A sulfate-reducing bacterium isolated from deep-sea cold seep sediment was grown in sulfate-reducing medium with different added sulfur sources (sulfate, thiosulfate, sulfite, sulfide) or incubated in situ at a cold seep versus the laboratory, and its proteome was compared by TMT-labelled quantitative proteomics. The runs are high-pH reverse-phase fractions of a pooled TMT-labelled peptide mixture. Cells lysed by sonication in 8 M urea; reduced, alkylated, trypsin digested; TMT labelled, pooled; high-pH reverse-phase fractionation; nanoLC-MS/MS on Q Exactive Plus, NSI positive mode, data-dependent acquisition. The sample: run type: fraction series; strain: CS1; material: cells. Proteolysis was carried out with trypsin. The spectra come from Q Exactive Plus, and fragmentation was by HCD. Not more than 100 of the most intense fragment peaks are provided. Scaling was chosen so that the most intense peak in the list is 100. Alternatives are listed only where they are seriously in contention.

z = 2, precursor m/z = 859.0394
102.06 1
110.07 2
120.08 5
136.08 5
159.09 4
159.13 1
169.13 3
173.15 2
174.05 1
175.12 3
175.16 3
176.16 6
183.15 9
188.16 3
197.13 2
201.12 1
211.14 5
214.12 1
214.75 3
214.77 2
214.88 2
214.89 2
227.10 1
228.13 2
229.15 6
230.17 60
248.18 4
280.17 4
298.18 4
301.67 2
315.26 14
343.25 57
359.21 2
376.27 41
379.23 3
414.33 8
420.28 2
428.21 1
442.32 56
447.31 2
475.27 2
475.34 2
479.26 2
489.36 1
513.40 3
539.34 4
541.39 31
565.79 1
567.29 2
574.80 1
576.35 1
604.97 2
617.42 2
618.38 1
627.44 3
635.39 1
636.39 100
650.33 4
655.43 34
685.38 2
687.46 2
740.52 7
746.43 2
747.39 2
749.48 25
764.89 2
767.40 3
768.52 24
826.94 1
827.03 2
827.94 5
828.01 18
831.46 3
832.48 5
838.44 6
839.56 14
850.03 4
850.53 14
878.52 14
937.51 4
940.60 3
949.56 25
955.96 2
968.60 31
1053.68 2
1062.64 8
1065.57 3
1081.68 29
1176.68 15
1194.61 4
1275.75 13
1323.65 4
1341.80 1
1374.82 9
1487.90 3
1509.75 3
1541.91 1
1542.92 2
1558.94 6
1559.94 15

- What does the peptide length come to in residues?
  11 residues long.

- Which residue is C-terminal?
  The residue is lysine (K).

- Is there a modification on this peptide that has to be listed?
  Yes, it bears a TMT 6/10/11-plex tag on the N-terminus and a TMT 6/10/11-plex tag on K11.

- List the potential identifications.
  (+229.16)-LVVNIAELPYK(+229.16) [almost certain]

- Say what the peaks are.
  376.27 -> y1; 539.34 -> y2; 636.39 -> y3; 749.48 -> y4; 878.52 -> y5; 949.56 -> y6; 1062.64 -> y7; 1176.68 -> y8; 1275.75 -> y9; 1374.82 -> y10; 343.25 -> b1; 442.32 -> b2; 541.39 -> b3; 655.43 -> b4; 768.52 -> b5; 839.56 -> b6; 968.60 -> b7; 1081.68 -> b8; 1341.80 -> b10; 618.38 -> y3-H2O; 315.26 -> a1; 414.33 -> a2; 513.40 -> a3; 627.44 -> a4; 740.52 -> a5; 940.60 -> a7; 1053.68 -> a8; 850.03 -> p-H2O²⁺; 850.53 -> p-NH3²⁺; 183.15 -> internal LP-CO; 211.14 -> internal LP; 214.12 -> internal VN; 228.13 -> internal NI; 428.21 -> internal NIAE; 102.06 -> Imm-E; 136.08 -> Imm-Y; 230.17 -> whole tag